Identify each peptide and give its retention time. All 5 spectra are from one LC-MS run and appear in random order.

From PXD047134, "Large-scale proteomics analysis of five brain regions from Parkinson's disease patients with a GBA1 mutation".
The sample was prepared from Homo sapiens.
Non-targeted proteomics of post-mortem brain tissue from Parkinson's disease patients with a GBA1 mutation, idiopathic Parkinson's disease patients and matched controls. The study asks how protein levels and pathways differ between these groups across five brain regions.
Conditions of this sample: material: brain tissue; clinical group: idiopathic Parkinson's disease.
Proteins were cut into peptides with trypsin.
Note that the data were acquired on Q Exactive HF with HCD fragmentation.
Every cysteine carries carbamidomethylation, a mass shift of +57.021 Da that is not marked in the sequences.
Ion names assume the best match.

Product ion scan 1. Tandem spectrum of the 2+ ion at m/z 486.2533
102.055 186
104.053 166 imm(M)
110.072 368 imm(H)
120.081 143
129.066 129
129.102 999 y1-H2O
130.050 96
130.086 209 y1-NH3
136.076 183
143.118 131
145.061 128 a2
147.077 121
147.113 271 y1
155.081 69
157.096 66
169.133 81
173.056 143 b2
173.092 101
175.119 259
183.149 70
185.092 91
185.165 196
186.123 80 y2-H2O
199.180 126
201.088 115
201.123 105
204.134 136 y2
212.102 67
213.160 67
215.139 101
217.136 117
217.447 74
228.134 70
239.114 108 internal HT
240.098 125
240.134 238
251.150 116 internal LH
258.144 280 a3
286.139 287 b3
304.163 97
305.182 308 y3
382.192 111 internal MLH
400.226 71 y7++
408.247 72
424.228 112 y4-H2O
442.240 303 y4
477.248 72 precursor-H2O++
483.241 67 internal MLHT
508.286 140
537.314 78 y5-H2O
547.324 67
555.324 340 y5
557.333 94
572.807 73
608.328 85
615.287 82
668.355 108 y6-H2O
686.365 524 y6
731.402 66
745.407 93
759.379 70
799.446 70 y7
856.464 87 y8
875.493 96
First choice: N[Deamidated]GLMLHTGK
How sure: very strong
RT: 54.9 min

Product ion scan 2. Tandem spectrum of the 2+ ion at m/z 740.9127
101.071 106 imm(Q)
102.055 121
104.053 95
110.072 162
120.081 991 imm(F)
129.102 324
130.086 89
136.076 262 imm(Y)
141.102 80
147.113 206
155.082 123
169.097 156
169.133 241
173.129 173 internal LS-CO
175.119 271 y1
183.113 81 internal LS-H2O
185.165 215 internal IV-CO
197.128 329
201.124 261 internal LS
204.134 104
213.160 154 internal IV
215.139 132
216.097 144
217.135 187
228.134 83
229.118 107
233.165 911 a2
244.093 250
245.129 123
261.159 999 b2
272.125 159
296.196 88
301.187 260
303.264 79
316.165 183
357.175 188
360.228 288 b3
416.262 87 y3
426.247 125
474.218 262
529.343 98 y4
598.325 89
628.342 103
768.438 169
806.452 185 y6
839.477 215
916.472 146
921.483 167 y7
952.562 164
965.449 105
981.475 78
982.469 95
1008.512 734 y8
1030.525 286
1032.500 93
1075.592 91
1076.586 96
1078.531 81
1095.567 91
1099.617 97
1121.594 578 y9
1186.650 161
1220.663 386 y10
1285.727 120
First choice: FIVLSN[Deamidated]NYLQIR
How sure: very strong
RT: 156.8 min

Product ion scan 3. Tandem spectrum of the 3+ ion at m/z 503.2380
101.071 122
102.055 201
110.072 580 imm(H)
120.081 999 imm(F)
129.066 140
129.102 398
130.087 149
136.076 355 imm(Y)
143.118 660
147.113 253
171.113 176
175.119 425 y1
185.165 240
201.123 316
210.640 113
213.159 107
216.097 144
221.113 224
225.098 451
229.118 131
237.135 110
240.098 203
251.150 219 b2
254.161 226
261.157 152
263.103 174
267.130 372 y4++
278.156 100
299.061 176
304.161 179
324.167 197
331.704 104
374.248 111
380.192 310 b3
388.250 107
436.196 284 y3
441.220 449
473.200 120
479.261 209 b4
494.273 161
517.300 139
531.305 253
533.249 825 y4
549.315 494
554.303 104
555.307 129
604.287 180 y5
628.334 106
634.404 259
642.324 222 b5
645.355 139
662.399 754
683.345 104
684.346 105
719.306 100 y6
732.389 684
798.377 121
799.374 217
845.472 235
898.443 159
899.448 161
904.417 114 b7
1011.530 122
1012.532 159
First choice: LHQ[Deamidated]VYFDAPTCR
How sure: very strong
RT: 82.7 min

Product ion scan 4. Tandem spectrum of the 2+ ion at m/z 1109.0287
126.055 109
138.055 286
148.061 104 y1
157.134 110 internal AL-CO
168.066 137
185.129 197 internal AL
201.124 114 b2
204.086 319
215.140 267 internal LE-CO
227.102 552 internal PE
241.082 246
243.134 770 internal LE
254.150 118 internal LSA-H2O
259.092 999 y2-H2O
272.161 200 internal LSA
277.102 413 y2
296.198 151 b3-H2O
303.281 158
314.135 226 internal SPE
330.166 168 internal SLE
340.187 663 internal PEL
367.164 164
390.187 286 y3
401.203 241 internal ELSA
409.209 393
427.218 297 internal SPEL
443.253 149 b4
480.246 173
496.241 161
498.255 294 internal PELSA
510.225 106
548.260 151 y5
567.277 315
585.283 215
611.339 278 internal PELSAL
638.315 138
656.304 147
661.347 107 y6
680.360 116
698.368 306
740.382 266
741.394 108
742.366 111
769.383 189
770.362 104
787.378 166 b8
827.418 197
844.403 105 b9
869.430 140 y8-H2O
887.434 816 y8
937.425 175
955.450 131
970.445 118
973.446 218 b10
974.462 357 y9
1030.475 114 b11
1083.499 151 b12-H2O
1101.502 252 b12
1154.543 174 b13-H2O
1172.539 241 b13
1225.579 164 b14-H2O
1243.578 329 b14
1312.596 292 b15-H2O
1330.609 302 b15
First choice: LSLESEGAGEGAAASPELSALEE
How sure: very strong
RT: 140.5 min

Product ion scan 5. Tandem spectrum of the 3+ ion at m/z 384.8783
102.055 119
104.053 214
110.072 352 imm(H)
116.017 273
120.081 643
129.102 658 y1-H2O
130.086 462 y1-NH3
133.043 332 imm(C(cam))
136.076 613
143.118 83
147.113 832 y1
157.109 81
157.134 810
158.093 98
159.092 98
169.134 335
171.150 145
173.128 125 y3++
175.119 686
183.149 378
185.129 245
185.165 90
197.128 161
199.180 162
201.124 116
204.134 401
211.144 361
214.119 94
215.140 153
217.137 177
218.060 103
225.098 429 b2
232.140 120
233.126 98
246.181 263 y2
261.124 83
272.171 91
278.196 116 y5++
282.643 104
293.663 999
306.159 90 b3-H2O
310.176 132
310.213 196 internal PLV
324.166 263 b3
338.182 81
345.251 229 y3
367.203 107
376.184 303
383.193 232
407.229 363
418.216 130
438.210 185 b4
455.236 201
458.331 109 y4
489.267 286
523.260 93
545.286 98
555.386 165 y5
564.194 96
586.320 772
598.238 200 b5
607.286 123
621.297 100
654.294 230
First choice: SHVNCPLVVK
How sure: very strong
RT: 48.1 min